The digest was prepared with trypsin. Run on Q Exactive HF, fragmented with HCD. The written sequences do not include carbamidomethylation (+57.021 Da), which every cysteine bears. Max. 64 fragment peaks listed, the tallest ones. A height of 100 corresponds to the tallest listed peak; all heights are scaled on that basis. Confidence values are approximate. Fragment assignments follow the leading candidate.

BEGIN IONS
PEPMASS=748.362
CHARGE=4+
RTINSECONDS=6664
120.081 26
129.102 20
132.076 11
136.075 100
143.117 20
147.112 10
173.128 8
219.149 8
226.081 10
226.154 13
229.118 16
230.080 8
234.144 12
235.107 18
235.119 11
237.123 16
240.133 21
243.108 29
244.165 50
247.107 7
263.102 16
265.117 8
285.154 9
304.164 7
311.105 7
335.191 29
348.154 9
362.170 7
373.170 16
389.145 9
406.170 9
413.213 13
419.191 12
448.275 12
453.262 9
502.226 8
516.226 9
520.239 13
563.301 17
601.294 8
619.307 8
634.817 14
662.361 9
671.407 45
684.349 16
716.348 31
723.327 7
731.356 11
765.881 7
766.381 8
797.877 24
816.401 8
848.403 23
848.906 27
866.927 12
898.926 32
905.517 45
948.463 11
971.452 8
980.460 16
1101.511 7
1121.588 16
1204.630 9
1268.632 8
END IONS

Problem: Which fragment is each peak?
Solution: 136.08 imm(Y), 244.17 y2, 671.41 y6, 905.52 y8, 898.93 y15 2+, 716.35 y12 2+, 243.11 internal NQ, 848.91 y14 2+ iso1, 120.08 imm(F), 797.88 y13 2+, 848.40 y14 2+, 240.13 b3-H2O, 129.10 y1-H2O, 235.11 internal DF-CO, 263.10 internal DF, 980.46 y16 2+, 1121.59 y10, 229.12 internal ID, 373.17 b4, 684.35 y12-CH4SO 2+, 237.12 internal YT-CO, 634.82 y11 2+, 226.15 y2-H2O, 520.24 b5, 413.21 internal GINQ, 419.19 internal DFVG, 866.93 y15-CH4SO 2+, 235.12 internal PH, 948.46 y16-CH4SO 2+, 147.11 y1, 453.26 y8 2+, 662.36 internal PHPTTK, 285.15 internal GIN, 1204.63 y11-CH4SO, 406.17 internal NQY, 601.29 b6-H2O, 816.40 y14-CH4SO 2+, 502.23 b5-H2O, 1268.63 y11, 619.31 b6, 971.45 y16-H2O 2+, 265.12 internal YT, 766.38 y13-CH4SO 2+ iso1, 304.16 internal FVG, 765.88 y13-CH4SO 2+, 1101.51 y18 2+, 247.11 internal YT-H2O, 362.17 internal DFV, 311.11 internal YM[Oxidation]

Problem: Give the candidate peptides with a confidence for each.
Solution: GSIDFVGINQYTTYYM[Oxidation]SEPHPTTKPK
Match confidence: 0.99

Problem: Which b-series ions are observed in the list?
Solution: b4, b5 and b6.

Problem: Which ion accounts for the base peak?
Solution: m/z 136.075 is labelled imm(Y), which refers to the immonium ion of tyrosine.

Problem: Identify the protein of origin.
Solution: Beta-glucosidase 44 (BGLU44, Q9LV33, Arabidopsis thaliana), residues 337 to 362; number of other genes with the same peptide: 3.

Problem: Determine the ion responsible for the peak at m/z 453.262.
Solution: Identity of m/z 453.262: y8 2+ - the last 8 residues (PHPTTKPK), charge 2+.